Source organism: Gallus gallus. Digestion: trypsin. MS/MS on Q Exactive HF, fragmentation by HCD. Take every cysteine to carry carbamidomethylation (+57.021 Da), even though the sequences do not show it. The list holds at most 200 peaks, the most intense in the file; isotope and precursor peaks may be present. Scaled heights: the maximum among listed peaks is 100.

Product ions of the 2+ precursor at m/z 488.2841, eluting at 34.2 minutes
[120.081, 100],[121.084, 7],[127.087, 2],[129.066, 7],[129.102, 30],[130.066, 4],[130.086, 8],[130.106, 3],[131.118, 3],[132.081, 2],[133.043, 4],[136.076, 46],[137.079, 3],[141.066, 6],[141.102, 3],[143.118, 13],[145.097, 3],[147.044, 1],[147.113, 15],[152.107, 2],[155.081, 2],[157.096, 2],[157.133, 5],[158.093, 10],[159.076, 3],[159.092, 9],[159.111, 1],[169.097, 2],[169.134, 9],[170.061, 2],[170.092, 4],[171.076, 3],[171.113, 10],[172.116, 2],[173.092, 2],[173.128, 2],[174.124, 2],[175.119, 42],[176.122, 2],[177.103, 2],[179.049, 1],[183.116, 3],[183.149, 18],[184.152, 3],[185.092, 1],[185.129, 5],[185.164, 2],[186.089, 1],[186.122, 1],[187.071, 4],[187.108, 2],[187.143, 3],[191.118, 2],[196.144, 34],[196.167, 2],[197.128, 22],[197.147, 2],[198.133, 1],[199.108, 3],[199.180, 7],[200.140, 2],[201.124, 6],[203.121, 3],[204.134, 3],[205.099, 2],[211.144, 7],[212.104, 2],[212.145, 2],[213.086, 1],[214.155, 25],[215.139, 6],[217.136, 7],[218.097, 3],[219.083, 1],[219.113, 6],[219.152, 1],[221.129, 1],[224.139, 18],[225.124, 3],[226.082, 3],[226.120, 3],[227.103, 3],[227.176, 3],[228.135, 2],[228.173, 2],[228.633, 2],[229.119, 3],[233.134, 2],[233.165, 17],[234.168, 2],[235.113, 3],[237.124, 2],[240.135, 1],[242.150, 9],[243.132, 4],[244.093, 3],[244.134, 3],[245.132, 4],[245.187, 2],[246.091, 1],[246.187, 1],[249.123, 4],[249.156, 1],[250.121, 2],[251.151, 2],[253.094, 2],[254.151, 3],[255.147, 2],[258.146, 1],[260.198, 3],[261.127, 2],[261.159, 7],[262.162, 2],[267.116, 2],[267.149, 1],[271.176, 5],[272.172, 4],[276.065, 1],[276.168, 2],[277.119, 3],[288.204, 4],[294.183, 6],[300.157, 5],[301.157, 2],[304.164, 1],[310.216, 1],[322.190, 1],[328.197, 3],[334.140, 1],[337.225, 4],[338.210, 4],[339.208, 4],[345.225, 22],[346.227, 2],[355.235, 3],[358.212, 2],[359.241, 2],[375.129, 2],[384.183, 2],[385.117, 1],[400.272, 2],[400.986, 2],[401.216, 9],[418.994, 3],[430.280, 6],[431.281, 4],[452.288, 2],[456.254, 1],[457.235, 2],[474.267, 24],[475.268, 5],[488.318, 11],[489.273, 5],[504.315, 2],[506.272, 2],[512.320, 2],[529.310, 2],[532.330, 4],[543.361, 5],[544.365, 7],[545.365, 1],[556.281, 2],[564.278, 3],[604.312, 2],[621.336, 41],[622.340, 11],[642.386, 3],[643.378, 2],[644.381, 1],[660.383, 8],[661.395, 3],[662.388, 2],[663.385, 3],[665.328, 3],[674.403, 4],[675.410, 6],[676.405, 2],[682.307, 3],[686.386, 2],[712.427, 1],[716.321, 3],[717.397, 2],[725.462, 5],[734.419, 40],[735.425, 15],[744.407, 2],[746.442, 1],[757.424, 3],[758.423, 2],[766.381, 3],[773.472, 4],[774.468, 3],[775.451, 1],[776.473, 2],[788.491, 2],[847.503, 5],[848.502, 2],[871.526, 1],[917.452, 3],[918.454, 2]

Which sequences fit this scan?
QLLFEGLR
Estimated confidence: 99%
Other candidates: none close

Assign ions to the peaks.
175.119 (y1) | 288.204 (y2) | 345.225 (y3) | 474.267 (y4) | 621.336 (y5) | 734.419 (y6) | 847.503 (y7) | 242.150 (b2) | 355.235 (b3) | 158.093 (y1-NH3) | 271.176 (y2-NH3) | 328.197 (y3-NH3) | 456.254 (y4-H2O) | 228.633 (y4-H2O 2+) | 604.312 (y5-NH3) | 717.397 (y6-NH3) | 224.139 (b2-H2O) | 225.124 (b2-NH3) | 337.225 (b3-H2O) | 338.210 (b3-NH3) | 214.155 (a2) | 143.118 (int. GL-CO) | 159.076 (int. EG-CO) | 171.113 (int. GL) | 187.071 (int. EG) | 199.180 (int. LL-CO) | 227.176 (int. LL) | 233.165 (int. LF-CO) | 249.123 (int. FE-CO) | 261.159 (int. LF) | 277.119 (int. FE) | 300.157 (int. EGL) | 334.140 (int. FEG) | 120.081 (immonium F) | 121.084 (immonium F isotope) | 172.116 (int. GL isotope) | 176.122 (y1 isotope) | 234.168 (int. LF-CO isotope) | 262.162 (int. LF isotope) | 301.157 (int. EGL isotope) | 346.227 (y3 isotope) | 475.268 (y4 isotope) | 622.340 (y5 isotope) | 735.425 (y6 isotope) | 848.502 (y7 isotope)

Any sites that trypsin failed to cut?
Missed cleavages: none.

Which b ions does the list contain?
b2 and b3.

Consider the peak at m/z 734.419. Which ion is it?
m/z: 734.419 | Ion: y6 | Description: the last 6 residues (LFEGLR), charge 1+